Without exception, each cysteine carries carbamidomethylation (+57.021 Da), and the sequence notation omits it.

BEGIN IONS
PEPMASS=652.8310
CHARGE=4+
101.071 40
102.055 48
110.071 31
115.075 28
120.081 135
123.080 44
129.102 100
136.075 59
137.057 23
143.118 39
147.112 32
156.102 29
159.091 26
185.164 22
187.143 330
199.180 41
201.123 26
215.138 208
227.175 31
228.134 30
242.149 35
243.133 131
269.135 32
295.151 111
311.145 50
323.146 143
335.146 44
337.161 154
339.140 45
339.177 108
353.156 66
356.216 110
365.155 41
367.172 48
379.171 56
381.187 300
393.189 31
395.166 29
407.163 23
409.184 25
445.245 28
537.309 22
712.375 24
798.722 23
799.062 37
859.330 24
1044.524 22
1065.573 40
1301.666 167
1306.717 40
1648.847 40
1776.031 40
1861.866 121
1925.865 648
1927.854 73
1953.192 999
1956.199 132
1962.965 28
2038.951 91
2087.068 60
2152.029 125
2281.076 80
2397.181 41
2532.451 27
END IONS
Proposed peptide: no confident match

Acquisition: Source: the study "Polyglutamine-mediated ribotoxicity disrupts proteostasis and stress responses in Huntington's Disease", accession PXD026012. The study's record names Homo sapiens and Mus musculus. Experimental condition: method: HCD, Orbitrap MS/MS peak list (MaxQuant). Digestion enzyme: trypsin. Note that fragments of known charge are reported as if singly charged.